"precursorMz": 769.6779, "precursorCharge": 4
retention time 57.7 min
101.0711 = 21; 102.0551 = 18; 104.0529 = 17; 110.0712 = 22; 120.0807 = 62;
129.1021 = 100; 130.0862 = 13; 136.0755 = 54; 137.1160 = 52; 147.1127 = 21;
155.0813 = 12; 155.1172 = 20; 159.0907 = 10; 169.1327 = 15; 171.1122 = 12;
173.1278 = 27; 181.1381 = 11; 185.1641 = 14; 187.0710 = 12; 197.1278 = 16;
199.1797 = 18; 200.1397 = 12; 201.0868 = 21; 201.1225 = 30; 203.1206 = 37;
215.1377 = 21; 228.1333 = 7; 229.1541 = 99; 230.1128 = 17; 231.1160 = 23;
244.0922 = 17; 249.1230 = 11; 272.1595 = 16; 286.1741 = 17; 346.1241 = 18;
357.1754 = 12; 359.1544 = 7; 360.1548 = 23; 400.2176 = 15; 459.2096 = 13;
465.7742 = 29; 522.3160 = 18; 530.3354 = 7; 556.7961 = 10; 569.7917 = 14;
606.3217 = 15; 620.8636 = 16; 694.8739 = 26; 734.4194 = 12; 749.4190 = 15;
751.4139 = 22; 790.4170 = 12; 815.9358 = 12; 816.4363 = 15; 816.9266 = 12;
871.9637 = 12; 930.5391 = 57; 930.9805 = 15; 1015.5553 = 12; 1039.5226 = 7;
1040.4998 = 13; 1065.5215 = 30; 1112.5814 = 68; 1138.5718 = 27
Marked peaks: 147.1127 y1 | 606.3217 y5 | 734.4194 y6 | 930.5391 y8 | 465.7742 y8++ | 522.3160 y9++ | 694.8739 y12++ | 751.4139 y13++ | 815.9358 y14++ | 129.1021 y1-H2O | 130.0862 y1-NH3 | 1112.5814 b19-H2O++ | 346.1241 internal TED | 357.1754 internal LNE | 359.1544 internal ETQ | 459.2096 internal ITED | 101.0711 Imm-Q | 102.0551 Imm-E | 104.0529 Imm-M | 120.0807 Imm-F | 816.4363 y14++ isotope
Assignment: KLKLFLNETQTQEITEDIPVKTLNMK with an M+1 precursor
Posterior probability: 80%
Runners-up: KLKLFLNETQTQ(deam)EITEDIPVKTLNMK [5%]
Source protein: Isoleucine--tRNA ligase, cytoplasmic (IARS1, P41252)
Position in protein: 1224-1249
Protein's organism: Homo sapiens

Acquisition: Material from Homo sapiens was analysed. The sample: material: cell lysate; method: SILAC, Q Exactive; silac pair: MCF-10A vs MCF-7. Proteins were digested with trypsin. Tandem mass spectra were obtained by HCD.